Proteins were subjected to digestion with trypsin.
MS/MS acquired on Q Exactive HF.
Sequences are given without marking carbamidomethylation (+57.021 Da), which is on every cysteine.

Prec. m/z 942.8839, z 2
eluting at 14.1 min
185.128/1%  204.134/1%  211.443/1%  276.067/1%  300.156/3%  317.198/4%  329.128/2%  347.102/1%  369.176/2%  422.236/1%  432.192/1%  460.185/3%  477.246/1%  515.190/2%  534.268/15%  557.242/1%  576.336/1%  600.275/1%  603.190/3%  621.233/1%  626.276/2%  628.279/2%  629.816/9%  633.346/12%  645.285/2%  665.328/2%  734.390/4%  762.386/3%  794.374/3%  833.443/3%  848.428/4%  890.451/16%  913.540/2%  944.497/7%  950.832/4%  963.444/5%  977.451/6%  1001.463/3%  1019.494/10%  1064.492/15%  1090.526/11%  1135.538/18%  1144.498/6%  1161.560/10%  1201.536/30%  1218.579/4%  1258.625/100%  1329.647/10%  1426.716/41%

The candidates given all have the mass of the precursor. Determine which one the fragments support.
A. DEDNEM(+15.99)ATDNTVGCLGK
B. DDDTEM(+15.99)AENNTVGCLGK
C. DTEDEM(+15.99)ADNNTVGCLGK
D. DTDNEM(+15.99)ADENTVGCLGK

The peptide is DEDNEM(+15.99)ATDNTVGCLGK (A). Tally of matched b and y ions: 10 for A, 6 for B, 6 for C and 6 for D.

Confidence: high, 99%
What each peak is: y2 at 204.134, y4 at 477.246, y5 at 534.268, y6 at 633.346, y7 at 734.390, y8 at 848.428, y9 at 963.444, y10 at 1064.492, y11 at 1135.538, b5 at 603.190, y12-CH4SO at 1218.579